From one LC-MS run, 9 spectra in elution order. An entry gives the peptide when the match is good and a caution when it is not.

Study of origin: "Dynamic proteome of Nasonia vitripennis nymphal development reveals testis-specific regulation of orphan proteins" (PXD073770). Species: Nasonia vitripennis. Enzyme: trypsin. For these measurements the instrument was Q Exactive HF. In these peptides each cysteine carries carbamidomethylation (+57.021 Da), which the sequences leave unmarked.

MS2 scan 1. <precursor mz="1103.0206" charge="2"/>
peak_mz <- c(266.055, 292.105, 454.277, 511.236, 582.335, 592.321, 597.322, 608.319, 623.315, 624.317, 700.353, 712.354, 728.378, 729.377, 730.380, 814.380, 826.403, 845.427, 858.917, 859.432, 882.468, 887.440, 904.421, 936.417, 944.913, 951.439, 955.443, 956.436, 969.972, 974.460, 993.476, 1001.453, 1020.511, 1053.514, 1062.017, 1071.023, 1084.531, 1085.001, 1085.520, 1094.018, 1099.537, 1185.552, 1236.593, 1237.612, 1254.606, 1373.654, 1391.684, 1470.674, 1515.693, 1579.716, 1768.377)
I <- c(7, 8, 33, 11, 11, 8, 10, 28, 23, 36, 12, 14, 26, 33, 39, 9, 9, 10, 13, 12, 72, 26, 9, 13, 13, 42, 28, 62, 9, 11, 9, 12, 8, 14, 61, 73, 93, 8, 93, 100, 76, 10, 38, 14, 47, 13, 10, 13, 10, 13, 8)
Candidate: GVAM[+15.9949]NPVEHPHGGGNH[+15.9949]QHIGK, very low, 35%
Precursor neutral mass: 2204.027 Da
Interpreted peaks:
454.277,y4
582.335,y5
814.380,b8
858.917,y16²⁺
887.440,b9-CH4SO
936.417,b18-NH3²⁺
944.913,b18²⁺
951.439,b9
1001.453,b19²⁺
1020.511,y10
1071.023,precursor-CH4SO²⁺
1094.018,precursor-H2O²⁺
1185.552,b11
1254.606,y12
1391.684,y13
1470.674,b15

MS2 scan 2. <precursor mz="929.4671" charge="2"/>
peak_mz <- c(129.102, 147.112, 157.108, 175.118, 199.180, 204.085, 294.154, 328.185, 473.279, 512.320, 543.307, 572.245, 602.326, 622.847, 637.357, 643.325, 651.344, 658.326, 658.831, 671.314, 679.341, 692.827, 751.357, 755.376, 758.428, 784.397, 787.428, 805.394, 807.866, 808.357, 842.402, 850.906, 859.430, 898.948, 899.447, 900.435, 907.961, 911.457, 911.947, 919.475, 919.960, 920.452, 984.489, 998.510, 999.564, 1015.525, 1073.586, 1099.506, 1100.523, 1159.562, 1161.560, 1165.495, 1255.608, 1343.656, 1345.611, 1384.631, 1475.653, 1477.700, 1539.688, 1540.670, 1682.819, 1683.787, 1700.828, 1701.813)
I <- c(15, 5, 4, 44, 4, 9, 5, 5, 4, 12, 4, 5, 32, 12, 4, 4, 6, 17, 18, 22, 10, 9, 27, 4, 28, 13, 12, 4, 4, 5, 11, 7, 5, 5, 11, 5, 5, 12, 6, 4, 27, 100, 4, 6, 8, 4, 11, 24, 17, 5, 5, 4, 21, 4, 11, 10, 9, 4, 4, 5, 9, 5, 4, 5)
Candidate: LIEGEHYAADEVAQRR isolated at M+1, fairly high, 85%
Mods: none
Calculated monoisotopic mass: 1855.9177 Da
Bonds covered: 7 of 15
Precursor neutral mass: 1856.920 Da (M+1 peak)
Interpreted peaks:
157.108,y1-H2O
175.118,y1
199.180,a2
651.344,a6
658.326,y11²⁺
658.831,y11²⁺ 13C
679.341,b6
751.357,y13²⁺
758.428,y6
842.402,b7
919.960,precursor-H2O²⁺
920.452,precursor-NH3²⁺
984.489,b9
998.510,y9-NH3
1015.525,y9
1099.506,b10
1161.560,y10-NH3
1682.819,b15

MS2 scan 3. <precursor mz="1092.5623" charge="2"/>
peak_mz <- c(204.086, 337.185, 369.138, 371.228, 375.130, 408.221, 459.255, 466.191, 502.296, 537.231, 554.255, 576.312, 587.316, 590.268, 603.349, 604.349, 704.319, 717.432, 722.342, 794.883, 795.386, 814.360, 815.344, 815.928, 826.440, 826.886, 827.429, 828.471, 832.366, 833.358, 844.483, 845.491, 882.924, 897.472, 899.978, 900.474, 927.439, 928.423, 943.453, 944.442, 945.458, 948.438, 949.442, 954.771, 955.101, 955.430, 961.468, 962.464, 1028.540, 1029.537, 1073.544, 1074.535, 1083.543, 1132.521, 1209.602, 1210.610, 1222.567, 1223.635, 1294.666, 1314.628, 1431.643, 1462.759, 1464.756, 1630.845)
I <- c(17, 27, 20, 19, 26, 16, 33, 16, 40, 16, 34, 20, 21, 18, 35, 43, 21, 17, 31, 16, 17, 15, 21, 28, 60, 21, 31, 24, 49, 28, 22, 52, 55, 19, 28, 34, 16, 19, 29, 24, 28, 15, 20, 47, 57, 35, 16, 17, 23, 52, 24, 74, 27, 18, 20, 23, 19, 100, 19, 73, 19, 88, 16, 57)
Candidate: QGQ[+0.9840]APAPAPAAPASAAPAAGAPSGAK, fairly high, 85%
Mods: deamidation on Q3
Calculated monoisotopic mass: 2183.0971 Da
Bonds covered: 9 of 25
Precursor neutral mass: 2183.110 Da
Interpreted peaks:
337.185,internal-APAP
369.138,b4-NH3
408.221,internal-PAPAA
459.255,y5
466.191,b5-NH3
537.231,b6-NH3
554.255,b6
587.316,y7
722.342,b8
815.928,y20²⁺
826.440,y10
897.472,y11
899.978,y22²⁺
900.474,y22²⁺ 13C
943.453,b11-H2O
944.442,b11-NH3
961.468,b11
962.464,b11 13C
1083.543,precursor-H2O²⁺
1223.635,y15
1294.666,y16
1462.759,y18
1630.845,y20

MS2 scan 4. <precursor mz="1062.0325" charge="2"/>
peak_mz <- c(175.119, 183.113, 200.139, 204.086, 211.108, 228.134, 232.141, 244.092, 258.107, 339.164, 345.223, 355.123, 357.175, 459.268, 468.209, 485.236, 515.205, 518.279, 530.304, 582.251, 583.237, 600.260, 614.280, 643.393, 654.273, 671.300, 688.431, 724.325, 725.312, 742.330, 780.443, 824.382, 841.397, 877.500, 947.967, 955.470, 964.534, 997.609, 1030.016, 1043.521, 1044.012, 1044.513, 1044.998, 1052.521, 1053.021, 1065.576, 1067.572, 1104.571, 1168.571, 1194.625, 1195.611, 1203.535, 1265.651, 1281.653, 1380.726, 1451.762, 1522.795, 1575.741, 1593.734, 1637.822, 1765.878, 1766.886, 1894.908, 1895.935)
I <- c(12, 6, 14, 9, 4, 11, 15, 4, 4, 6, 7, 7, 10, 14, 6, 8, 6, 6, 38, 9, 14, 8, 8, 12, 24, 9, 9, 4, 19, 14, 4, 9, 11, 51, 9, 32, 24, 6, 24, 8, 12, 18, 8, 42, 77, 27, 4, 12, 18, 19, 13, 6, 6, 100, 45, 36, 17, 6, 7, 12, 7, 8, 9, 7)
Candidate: QVEQDAAVSETSPHIANIGR isolated at M+1, high, 99%
Mods: none
Calculated monoisotopic mass: 2121.0451 Da
Bonds covered: 18 of 19
Precursor neutral mass: 2122.050 Da (M+1 peak)
Interpreted peaks:
175.119,y1
200.139,a2
211.108,b2-NH3
228.134,b2
232.141,y2
244.092,internal-QD
258.107,internal-EQ
339.164,b3-H2O
345.223,y3
357.175,b3
459.268,y4
468.209,b4-NH3
485.236,b4
530.304,y5
582.251,b5-H2O
583.237,b5-NH3
600.260,b5
643.393,y6
654.273,b6-NH3
671.300,b6
724.325,b7-H2O
725.312,b7-NH3
742.330,b7
780.443,y7
824.382,b8-NH3
841.397,b8
877.500,y8
947.967,y18²⁺
964.534,y9
1052.521,precursor-H2O²⁺
1053.021,precursor-NH3²⁺
1065.576,y10
1194.625,y11
1281.653,y12
1380.726,y13
1451.762,y14
1522.795,y15
1575.741,b15-NH3
1637.822,y16
1765.878,y17
1766.886,y17 13C
1894.908,y18

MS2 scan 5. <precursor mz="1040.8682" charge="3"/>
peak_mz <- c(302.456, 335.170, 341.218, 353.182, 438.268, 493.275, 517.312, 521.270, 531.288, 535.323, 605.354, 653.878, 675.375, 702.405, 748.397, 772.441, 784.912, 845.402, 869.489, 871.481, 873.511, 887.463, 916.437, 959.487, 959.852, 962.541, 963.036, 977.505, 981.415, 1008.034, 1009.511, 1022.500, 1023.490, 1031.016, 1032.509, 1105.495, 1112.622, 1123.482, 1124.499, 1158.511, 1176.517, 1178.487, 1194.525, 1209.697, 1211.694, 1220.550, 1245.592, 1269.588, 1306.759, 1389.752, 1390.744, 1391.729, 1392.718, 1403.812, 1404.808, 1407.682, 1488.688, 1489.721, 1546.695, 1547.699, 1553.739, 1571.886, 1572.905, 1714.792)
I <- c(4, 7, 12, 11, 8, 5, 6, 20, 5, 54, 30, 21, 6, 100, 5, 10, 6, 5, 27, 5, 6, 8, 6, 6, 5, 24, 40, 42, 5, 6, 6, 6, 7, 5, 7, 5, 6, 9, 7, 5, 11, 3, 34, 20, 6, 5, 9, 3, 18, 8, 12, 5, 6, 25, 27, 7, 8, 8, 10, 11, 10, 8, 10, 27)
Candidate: DYKDDGSTVAAAPPSAPAPPPPAAPAAVPPPPK isolated at M+3, fairly high, 90%
Mods: none
Calculated monoisotopic mass: 3116.5819 Da
Bonds covered: 11 of 32
Precursor neutral mass: 3119.583 Da (M+3 peak)
Interpreted peaks:
341.218,y3
353.182,internal-APPS
438.268,y4
521.270,internal-PPSAPA
531.288,internal-PPPPAA
535.323,y5
605.354,y13²⁺
653.878,y14²⁺
702.405,y15²⁺
873.511,y9
962.541,y21²⁺
963.036,y21²⁺ 13C
981.415,b9
1123.482,b11
1176.517,b12-H2O
1194.525,b12
1209.697,y13
1306.759,y14
1403.812,y15
1404.808,y15 13C
1546.695,b16
1547.699,b16 13C
1571.886,y17
1714.792,b18

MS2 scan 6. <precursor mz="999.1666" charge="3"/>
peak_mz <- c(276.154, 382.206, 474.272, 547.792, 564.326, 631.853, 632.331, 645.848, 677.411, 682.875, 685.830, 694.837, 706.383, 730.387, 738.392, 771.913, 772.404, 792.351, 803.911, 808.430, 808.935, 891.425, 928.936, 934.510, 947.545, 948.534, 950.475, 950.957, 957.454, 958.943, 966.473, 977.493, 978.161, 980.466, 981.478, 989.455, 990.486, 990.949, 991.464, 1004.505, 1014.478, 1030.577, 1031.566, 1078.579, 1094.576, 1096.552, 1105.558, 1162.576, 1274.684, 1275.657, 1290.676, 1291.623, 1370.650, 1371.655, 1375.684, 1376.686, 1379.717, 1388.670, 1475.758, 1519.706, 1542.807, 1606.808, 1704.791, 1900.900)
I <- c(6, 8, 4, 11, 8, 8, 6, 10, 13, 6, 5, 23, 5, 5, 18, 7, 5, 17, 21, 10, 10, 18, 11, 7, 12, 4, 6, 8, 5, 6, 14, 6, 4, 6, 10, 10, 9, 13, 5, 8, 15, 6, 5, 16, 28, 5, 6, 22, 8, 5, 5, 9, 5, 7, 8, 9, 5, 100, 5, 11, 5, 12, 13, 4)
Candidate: KANLHIGNVM[+15.9949]PVGQMPEGTIVCNLEEK isolated at M+1, high, 99%
Mods: oxidation on M10
Calculated monoisotopic mass: 2993.4773 Da
Bonds covered: 15 of 26
Precursor neutral mass: 2994.478 Da (M+1 peak)
Interpreted peaks:
276.154,y2
382.206,internal-PVGQ
474.272,b9²⁺
547.792,b10²⁺
564.326,b5
632.331,y5
645.848,b12²⁺
677.411,b6
685.830,y12-H2O²⁺
694.837,y12²⁺
738.392,b14²⁺
792.351,y6
803.911,b15²⁺
891.425,y7
947.545,b9
950.957,y17²⁺
977.493,precursor-CH4SO³⁺
1004.505,y8
1030.577,b10-CH4SO
1094.576,b10
1105.558,y9
1162.576,y10
1290.676,b12
1291.623,y11
1370.650,y12-H2O
1371.655,y12-NH3
1388.670,y12
1475.758,b14
1519.706,y13
1606.808,b15
1704.791,y15
1900.900,y17

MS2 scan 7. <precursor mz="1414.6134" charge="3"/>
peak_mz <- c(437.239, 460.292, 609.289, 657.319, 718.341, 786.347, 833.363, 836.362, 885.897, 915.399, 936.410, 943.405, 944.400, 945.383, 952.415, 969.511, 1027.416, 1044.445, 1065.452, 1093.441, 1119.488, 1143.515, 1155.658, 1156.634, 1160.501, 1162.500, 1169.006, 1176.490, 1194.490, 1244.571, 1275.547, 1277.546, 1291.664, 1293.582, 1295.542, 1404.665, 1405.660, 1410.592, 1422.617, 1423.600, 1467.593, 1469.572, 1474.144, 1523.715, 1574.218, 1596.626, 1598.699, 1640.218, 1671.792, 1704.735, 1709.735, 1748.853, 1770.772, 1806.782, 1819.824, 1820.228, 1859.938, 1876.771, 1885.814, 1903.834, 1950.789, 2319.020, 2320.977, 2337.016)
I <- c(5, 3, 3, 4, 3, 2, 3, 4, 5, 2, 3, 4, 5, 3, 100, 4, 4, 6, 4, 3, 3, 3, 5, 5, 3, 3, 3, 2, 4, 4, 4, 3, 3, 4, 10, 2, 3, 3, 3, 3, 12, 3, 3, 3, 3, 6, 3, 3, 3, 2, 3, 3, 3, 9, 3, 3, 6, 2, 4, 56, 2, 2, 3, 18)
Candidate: LGLGFDDDEMTVEEEKADNEVPPLEGDTEEASRMEEVD isolated at M+2, fairly high, 90%
Mods: none
Calculated monoisotopic mass: 4238.8155 Da
Bonds covered: 17 of 37
Precursor neutral mass: 4240.818 Da (M+2 peak)
Interpreted peaks:
437.239,internal-PPLE
609.289,internal-PPLEGD
718.341,b7
833.363,b8
936.410,y8
943.405,y17-H2O²⁺
944.400,b9-H2O
952.415,y17²⁺
1065.452,y9
1093.441,b10
1119.488,b20²⁺
1160.501,b21-NH3²⁺
1169.006,b21²⁺
1176.490,b11-H2O
1194.490,b11
1275.547,b12-H2O
1277.546,y11-H2O
1293.582,b12
1295.542,y11
1410.592,y12
1422.617,b13
1467.593,y13
1474.144,y26²⁺
1574.218,y28²⁺
1596.626,y14
1709.735,y15
1806.782,y16
1876.771,y33²⁺
1885.814,y17-H2O
1903.834,y17
2319.020,b21-H2O
2337.016,b21

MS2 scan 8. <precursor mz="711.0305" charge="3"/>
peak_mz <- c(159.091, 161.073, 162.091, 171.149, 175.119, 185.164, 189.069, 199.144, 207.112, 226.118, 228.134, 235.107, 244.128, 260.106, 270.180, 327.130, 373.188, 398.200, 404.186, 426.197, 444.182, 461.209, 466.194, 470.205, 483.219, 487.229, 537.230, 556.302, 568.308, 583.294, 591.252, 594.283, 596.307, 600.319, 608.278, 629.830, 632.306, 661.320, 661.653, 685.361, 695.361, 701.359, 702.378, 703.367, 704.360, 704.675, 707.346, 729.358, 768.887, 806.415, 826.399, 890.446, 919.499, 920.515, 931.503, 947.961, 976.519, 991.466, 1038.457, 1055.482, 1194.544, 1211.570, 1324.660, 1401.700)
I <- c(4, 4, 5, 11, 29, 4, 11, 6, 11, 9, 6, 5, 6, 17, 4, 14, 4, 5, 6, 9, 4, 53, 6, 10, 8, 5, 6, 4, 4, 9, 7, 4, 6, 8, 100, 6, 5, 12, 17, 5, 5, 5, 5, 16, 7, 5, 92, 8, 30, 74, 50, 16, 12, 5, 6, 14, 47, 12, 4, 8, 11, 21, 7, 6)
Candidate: GMALNLEPDNVGIVVFGNDR isolated at M+1, high, 99%
Mods: none
Calculated monoisotopic mass: 2129.0575 Da
Bonds covered: 15 of 19
Precursor neutral mass: 2130.070 Da (M+1 peak)
Interpreted peaks:
161.073,a2
171.149,internal-VV-CO
175.119,y1
189.069,b2
199.144,internal-VV
228.134,internal-LN
260.106,b3
270.180,internal-VGI
327.130,internal-PDN
373.188,b4
404.186,y3
426.197,internal-PDNV
444.182,y4-NH3
461.209,y4
470.205,b5-NH3
483.219,internal-PDNVG
487.229,b5
583.294,b6-NH3
591.252,y5-NH3
596.307,internal-PDNVGI
600.319,b6
608.278,y5
701.359,y13²⁺
707.346,y6
729.358,b7
806.415,y7
919.499,y8
976.519,y9
1038.457,b10-NH3
1055.482,b10
1194.544,b12-NH3
1211.570,b12
1324.660,b13
1401.700,y13

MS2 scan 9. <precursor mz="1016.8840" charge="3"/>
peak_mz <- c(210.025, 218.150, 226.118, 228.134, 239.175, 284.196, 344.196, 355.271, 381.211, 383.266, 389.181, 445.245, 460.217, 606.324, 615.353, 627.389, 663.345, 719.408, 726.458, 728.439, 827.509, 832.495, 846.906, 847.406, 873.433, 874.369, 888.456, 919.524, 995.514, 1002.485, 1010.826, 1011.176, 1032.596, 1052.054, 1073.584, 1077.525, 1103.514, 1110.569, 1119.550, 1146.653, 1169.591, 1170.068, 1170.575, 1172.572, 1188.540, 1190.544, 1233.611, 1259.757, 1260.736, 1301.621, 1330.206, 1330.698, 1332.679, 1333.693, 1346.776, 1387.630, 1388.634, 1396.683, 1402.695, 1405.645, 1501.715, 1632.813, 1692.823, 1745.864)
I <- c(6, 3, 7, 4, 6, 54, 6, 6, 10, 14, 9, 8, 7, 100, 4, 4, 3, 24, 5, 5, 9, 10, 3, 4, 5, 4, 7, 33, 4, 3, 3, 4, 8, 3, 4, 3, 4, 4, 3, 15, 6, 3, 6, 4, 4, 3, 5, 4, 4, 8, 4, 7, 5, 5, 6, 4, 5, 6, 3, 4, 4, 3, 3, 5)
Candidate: GLIVPVFTPFNNDASQSLNLSIIPQYAK isolated at M+2, high, 98%
Mods: none
Calculated monoisotopic mass: 3045.6175 Da
Bonds covered: 14 of 27
Precursor neutral mass: 3047.630 Da (M+2 peak)
Interpreted peaks:
218.150,y2
226.118,internal-PQ
228.134,internal-LN
284.196,b3
344.196,internal-PVF
355.271,a4
381.211,y3
383.266,b4
389.181,internal-PQY
445.245,internal-PVFT
460.217,internal-TPFN
606.324,y5
719.408,y6
726.458,b7
827.509,b8
832.495,y7
919.524,y8
1032.596,y9
1110.569,y20²⁺
1146.653,y10
1259.757,y11
1332.679,y24²⁺
1346.776,y12